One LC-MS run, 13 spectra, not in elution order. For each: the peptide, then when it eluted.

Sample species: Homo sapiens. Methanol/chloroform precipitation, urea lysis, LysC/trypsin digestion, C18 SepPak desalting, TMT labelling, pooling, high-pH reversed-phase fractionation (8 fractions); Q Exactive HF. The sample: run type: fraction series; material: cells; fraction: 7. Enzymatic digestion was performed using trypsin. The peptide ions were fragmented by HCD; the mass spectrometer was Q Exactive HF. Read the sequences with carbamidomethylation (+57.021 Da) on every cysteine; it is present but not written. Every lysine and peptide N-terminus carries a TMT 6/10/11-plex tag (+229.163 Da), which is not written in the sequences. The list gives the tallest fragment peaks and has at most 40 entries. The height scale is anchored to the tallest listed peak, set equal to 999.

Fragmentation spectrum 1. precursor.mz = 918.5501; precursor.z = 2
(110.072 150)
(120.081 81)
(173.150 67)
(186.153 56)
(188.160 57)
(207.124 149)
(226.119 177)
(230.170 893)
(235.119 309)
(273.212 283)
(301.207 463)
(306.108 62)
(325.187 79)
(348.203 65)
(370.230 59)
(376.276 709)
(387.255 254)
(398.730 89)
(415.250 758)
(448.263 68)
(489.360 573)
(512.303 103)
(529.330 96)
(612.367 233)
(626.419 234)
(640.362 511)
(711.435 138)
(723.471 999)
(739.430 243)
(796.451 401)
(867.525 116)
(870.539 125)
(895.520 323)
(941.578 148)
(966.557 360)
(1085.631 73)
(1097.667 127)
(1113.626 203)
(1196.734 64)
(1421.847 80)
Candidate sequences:
1. ANPQVGVAFPHIK - 99%
Peak assignments: 110.072 -> imm H, 120.081 -> imm F, 207.124 -> internal PH-CO, 226.119 -> internal PQ, 230.170 -> cleaved tag, 235.119 -> internal PH, 273.212 -> a1, 301.207 -> b1, 325.187 -> internal PQV, 348.203 -> internal PHI, 376.276 -> y1, 387.255 -> a2, 415.250 -> b2, 489.360 -> y2, 512.303 -> b3, 612.367 -> a4, 626.419 -> y3, 640.362 -> b4, 711.435 -> a5, 723.471 -> y4, 739.430 -> b5, 796.451 -> b6, 867.525 -> a7, 870.539 -> y5, 895.520 -> b7, 941.578 -> y6, 966.557 -> b8, 1085.631 -> a9, 1097.667 -> y8, 1113.626 -> b9, 1196.734 -> y9, 1421.847 -> y11
Retention time: 75.8 min

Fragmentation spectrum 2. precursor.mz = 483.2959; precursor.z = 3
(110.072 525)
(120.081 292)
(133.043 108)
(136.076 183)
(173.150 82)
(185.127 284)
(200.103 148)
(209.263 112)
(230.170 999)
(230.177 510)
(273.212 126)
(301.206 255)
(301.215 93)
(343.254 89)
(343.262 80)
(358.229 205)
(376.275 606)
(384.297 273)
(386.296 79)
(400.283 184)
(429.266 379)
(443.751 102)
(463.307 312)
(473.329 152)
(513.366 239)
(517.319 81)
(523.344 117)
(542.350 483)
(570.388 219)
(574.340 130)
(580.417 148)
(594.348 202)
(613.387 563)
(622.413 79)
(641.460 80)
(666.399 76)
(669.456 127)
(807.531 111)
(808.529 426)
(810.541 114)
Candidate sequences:
1. QALALQMSK - 99%
Peak assignments: 230.170 -> cleaved tag, 358.229 -> b1, 376.275 -> y1, 429.266 -> b2, 463.307 -> y2, 542.350 -> b3, 594.348 -> y3, 613.387 -> b4
Retention time: 67.5 min

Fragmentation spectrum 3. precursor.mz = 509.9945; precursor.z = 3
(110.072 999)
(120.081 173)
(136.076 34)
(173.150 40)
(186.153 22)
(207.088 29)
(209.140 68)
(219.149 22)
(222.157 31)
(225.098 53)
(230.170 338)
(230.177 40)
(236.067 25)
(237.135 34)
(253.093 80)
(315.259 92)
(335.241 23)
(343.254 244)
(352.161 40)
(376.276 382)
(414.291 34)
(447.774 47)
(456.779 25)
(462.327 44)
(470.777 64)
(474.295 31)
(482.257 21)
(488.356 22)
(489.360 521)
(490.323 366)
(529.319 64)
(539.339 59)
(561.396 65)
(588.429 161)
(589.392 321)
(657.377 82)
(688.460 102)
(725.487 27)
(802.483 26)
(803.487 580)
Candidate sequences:
1. LFVVDHVIK - 99%
Peak assignments: 110.072 -> imm H, 120.081 -> imm F, 209.140 -> internal HV-CO, 225.098 -> internal DH-CO, 230.170 -> cleaved tag, 237.135 -> internal HV, 253.093 -> internal DH, 315.259 -> a1, 343.254 -> b1, 352.161 -> internal VDH, 376.276 -> y1, 462.327 -> a2, 470.777 -> b6^2, 489.360 -> y2, 490.323 -> b2, 561.396 -> a3, 588.429 -> y3, 589.392 -> b3, 688.460 -> b4, 725.487 -> y4, 803.487 -> b5
Retention time: 89.5 min

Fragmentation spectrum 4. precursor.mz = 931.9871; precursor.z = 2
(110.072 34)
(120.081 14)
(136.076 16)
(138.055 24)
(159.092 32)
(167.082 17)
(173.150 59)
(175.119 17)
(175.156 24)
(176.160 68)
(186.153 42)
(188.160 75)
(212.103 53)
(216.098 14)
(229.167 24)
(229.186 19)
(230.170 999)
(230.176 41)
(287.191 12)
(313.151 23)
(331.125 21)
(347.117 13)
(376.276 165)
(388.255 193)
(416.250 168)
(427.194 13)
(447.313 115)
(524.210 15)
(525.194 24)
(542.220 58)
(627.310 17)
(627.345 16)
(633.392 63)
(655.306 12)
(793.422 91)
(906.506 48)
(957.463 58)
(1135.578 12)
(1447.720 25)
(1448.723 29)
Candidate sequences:
1. WPNTNDICWAK - 99%
Peak assignments: 159.092 -> imm W, 230.170 -> cleaved tag, 313.151 -> internal PNT, 331.125 -> internal TND, 376.276 -> y1, 388.255 -> a1, 416.250 -> b1, 427.194 -> internal PNTN, 447.313 -> y2, 542.220 -> internal PNTND, 627.345 -> b3, 633.392 -> y3, 655.306 -> internal PNTNDI, 793.422 -> y4, 906.506 -> y5, 957.463 -> b6, 1135.578 -> y7, 1447.720 -> y10, 1448.723 -> y10 M+1
Retention time: 97.3 min

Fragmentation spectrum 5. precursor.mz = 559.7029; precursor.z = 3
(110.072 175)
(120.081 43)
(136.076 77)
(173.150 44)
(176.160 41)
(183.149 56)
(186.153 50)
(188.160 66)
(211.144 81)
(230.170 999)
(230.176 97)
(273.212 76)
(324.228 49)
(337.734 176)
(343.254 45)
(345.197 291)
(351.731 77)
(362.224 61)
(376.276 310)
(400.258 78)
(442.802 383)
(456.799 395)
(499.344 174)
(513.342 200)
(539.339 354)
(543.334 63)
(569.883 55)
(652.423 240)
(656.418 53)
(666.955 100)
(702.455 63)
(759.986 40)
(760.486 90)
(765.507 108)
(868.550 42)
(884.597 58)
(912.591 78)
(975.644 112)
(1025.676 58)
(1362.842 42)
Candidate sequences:
1. DKPLIIYK - 99%
Peak assignments: 136.076 -> imm Y, 183.149 -> internal PL-CO, 211.144 -> internal PL, 230.170 -> cleaved tag, 324.228 -> internal PLI, 345.197 -> b1, 351.731 -> b2^2, 376.276 -> y1, 400.258 -> b3^2, 456.799 -> b4^2, 513.342 -> b5^2, 539.339 -> y2, 569.883 -> b6^2, 652.423 -> y3, 666.955 -> y7^2, 702.455 -> b2, 765.507 -> y4, 884.597 -> a4, 912.591 -> b4, 975.644 -> y6, 1025.676 -> b5
Retention time: 72.3 min

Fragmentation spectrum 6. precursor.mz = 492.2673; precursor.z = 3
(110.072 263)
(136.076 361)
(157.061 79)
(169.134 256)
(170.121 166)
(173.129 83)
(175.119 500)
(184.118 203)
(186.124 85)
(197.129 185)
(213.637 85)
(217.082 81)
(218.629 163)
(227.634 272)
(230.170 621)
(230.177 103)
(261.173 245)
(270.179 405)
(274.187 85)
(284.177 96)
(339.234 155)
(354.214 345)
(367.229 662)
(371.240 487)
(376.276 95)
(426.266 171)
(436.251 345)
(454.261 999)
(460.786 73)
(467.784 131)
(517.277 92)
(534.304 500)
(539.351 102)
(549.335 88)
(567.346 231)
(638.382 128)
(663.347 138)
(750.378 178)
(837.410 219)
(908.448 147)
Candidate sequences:
1. HSLASSEYPVR - 99%
Peak assignments: 110.072 -> imm H, 136.076 -> imm Y, 169.134 -> internal PV-CO, 175.119 -> y1, 184.118 -> b1^2, 186.124 -> y3^2, 197.129 -> internal PV, 217.082 -> internal SE, 218.629 -> b2-H2O^2, 227.634 -> b2^2, 230.170 -> cleaved tag, 274.187 -> y2, 284.177 -> b3^2, 339.234 -> a1, 354.214 -> y3-NH3, 367.229 -> b1, 371.240 -> y3, 426.266 -> a2, 436.251 -> b2-H2O, 454.261 -> b2, 517.277 -> y4-NH3, 534.304 -> y4, 539.351 -> a3, 549.335 -> b3-H2O, 567.346 -> b3, 638.382 -> b4, 663.347 -> y5, 750.378 -> y6, 837.410 -> y7, 908.448 -> y8
Retention time: 22.5 min

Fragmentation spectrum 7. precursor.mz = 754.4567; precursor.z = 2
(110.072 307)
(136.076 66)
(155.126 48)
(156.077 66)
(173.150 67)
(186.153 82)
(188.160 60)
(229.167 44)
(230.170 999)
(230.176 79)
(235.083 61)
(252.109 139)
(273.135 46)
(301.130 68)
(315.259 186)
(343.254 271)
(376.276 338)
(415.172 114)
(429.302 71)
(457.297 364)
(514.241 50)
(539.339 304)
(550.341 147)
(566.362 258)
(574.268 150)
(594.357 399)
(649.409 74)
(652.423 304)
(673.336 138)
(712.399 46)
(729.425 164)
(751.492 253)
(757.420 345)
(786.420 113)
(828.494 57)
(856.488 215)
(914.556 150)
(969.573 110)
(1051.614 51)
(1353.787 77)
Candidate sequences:
1. LNHYVLYK - 99%
Peak assignments: 110.072 -> imm H, 136.076 -> imm Y, 230.170 -> cleaved tag, 252.109 -> internal NH, 273.135 -> internal HY-CO, 301.130 -> internal HY, 315.259 -> a1, 343.254 -> b1, 376.276 -> y1, 415.172 -> internal NHY, 429.302 -> a2, 457.297 -> b2, 514.241 -> internal NHYV, 539.339 -> y2, 566.362 -> a3, 594.357 -> b3, 652.423 -> y3, 729.425 -> a4, 751.492 -> y4, 757.420 -> b4, 828.494 -> a5, 856.488 -> b5, 914.556 -> y5, 969.573 -> b6, 1051.614 -> y6
Retention time: 60.7 min

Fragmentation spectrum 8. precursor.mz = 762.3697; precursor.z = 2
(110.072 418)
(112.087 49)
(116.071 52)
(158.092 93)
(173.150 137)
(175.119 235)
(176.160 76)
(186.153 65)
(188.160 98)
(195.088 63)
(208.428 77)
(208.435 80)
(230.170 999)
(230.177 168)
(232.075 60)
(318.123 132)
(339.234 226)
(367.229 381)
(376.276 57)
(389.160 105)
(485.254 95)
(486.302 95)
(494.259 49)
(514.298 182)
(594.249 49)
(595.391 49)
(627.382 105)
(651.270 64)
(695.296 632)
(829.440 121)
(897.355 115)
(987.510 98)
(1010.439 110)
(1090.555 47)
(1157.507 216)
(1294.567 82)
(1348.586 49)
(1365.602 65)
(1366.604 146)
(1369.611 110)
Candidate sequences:
1. HFLSDTGMACR - 99%
Peak assignments: 110.072 -> imm H, 112.087 -> imm R-NH3, 158.092 -> y1-NH3, 175.119 -> y1, 230.170 -> cleaved tag, 232.075 -> internal AC, 318.123 -> y2-NH3, 339.234 -> a1, 367.229 -> b1, 389.160 -> y3-NH3, 485.254 -> b7-H2O^2, 486.302 -> a2, 494.259 -> b7^2, 514.298 -> b2, 594.249 -> y5, 627.382 -> b3, 695.296 -> y6, 829.440 -> b5, 897.355 -> y8, 987.510 -> b7, 1010.439 -> y9, 1157.507 -> y10
Retention time: 37.2 min

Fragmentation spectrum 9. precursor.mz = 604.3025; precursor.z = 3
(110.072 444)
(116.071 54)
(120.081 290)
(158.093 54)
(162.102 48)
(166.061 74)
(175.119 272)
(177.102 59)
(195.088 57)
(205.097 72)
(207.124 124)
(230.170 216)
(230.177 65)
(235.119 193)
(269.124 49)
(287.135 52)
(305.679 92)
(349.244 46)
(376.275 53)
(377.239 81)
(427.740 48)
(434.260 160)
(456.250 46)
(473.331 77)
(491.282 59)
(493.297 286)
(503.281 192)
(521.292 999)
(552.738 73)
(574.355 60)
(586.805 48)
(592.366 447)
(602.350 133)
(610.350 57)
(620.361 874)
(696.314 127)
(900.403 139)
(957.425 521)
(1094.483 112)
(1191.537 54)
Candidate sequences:
1. FGSVPHGGFGMGFER - 99%
Peak assignments: 110.072 -> imm H, 120.081 -> imm F, 158.093 -> y1-NH3, 175.119 -> y1, 177.102 -> internal GF-CO, 195.088 -> internal HG, 205.097 -> internal GF, 207.124 -> internal PH-CO, 230.170 -> cleaved tag, 235.119 -> internal PH, 287.135 -> y2-NH3, 349.244 -> a1, 377.239 -> b1, 427.740 -> b6^2, 434.260 -> b2, 456.250 -> b7^2, 493.297 -> a3, 503.281 -> b3-H2O, 521.292 -> b3, 586.805 -> b10^2, 592.366 -> a4, 602.350 -> b4-H2O, 620.361 -> b4, 696.314 -> y6, 900.403 -> y8, 957.425 -> y9, 1094.483 -> y10, 1191.537 -> y11
Retention time: 80.4 min

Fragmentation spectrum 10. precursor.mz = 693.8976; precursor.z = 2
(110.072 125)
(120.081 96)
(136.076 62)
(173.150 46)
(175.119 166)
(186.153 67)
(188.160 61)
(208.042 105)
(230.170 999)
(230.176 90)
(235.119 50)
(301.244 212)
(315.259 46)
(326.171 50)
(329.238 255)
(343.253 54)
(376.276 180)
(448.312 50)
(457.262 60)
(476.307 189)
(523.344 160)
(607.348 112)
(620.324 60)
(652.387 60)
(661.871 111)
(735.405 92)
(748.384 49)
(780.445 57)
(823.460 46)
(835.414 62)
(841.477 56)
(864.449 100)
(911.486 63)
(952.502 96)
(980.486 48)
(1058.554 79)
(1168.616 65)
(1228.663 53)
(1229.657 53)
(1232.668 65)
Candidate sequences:
1. VFMQEFK - 99%
Peak assignments: 120.081 -> imm F, 230.170 -> cleaved tag, 301.244 -> a1, 329.238 -> b1, 376.276 -> y1, 448.312 -> a2, 476.307 -> b2, 523.344 -> y2, 607.348 -> b3, 652.387 -> y3, 735.405 -> b4, 780.445 -> y4, 864.449 -> b5, 911.486 -> y5, 1058.554 -> y6
Retention time: 89.2 min

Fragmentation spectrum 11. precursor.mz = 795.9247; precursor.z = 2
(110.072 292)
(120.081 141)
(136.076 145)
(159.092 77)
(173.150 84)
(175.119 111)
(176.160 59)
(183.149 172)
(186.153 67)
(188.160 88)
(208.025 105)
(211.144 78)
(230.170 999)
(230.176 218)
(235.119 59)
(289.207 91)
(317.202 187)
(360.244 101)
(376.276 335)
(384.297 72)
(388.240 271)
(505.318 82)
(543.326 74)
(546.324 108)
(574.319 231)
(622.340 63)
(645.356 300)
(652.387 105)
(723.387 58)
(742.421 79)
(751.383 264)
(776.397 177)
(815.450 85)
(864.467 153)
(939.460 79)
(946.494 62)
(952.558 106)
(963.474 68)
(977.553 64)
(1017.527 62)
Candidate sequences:
1. SAWAMYFEK - 99%
Peak assignments: 120.081 -> imm F, 136.076 -> imm Y, 159.092 -> imm W, 230.170 -> cleaved tag, 289.207 -> a1, 317.202 -> b1, 360.244 -> a2, 376.276 -> y1, 388.240 -> b2, 505.318 -> y2, 546.324 -> a3, 574.319 -> b3, 645.356 -> b4, 652.387 -> y3, 776.397 -> b5, 815.450 -> y4, 939.460 -> b6, 946.494 -> y5, 1017.527 -> y6
Retention time: 103.9 min

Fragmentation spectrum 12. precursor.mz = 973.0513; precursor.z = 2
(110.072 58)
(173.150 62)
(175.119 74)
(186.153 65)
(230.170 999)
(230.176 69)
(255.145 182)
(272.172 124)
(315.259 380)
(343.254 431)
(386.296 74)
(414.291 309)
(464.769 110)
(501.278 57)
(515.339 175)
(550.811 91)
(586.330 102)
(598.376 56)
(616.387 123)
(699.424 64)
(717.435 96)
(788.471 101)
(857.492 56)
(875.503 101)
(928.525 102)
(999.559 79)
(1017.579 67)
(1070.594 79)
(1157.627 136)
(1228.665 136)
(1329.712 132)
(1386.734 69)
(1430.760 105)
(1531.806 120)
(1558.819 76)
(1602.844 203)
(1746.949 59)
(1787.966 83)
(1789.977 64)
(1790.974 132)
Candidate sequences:
1. IATTTASAATAAAIGATPR - 99%
Peak assignments: 175.119 -> y1, 230.170 -> cleaved tag, 255.145 -> y2-NH3, 272.172 -> y2, 315.259 -> a1, 343.254 -> b1, 386.296 -> a2, 414.291 -> b2, 464.769 -> y10^2, 501.278 -> y5, 515.339 -> b3, 598.376 -> b4-H2O, 616.387 -> b4, 699.424 -> b5-H2O, 717.435 -> b5, 788.471 -> b6, 857.492 -> b7-H2O, 875.503 -> b7, 928.525 -> y10, 999.559 -> y11, 1017.579 -> b9, 1070.594 -> y12, 1157.627 -> y13, 1228.665 -> y14, 1329.712 -> y15, 1430.760 -> y16, 1531.806 -> y17, 1602.844 -> y18
Retention time: 76.8 min

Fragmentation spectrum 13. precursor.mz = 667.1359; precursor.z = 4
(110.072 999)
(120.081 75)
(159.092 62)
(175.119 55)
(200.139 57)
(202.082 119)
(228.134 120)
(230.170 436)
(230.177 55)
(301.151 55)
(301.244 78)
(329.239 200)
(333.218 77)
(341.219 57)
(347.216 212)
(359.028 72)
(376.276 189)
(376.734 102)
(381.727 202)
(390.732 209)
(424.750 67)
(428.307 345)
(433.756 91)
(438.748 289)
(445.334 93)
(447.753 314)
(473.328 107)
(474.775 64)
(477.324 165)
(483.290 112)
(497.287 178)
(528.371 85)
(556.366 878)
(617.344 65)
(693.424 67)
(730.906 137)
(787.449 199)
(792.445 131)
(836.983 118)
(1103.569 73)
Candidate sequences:
1. VVQHSNVVINLIGRDWETK - 99%
Peak assignments: 110.072 -> imm H, 159.092 -> imm W, 200.139 -> internal VQ-CO, 202.082 -> internal SN, 228.134 -> internal VQ, 230.170 -> cleaved tag, 301.151 -> internal SNV, 301.244 -> a1, 329.239 -> b1, 341.219 -> internal INL, 347.216 -> b4^2, 376.276 -> y1, 381.727 -> b5-H2O^2, 390.732 -> b5^2, 428.307 -> b2, 438.748 -> b6-H2O^2, 447.753 -> b6^2, 477.324 -> y2, 497.287 -> b7^2, 528.371 -> a3, 556.366 -> b3, 617.344 -> y8^2, 693.424 -> b4, 730.906 -> y10^2, 787.449 -> y11^2, 792.445 -> y4, 836.983 -> y12^2, 1103.569 -> y7-NH3
Retention time: 99.2 min